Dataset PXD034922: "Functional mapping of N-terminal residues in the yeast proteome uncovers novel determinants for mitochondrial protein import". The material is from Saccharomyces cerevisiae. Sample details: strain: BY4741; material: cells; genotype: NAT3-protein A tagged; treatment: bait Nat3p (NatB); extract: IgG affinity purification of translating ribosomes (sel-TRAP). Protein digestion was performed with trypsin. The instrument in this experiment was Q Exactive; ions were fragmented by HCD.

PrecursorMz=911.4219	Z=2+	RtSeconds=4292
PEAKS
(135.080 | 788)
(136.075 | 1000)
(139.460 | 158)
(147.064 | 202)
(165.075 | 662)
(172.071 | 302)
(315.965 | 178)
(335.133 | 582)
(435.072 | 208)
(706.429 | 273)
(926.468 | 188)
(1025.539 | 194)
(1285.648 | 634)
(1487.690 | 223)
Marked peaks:
136.08: imm(Y)
172.07: b2
335.13: b3
926.47: y7
1025.54: y8
1285.65: y10
1487.69: y12
Best match: NGYSDPYVEFFLNEK
Confidence: 0.90
Modified residues: none
Theoretical neutral mass: 1820.8257 Da
Precursor mass error: +1.9 ppm
Intensity explained: 56%
From protein: Tricalbin-2 (TCB2, P48231)
Order taken from the database: N1-G2, S4-D5, P6-Y7, E9-K15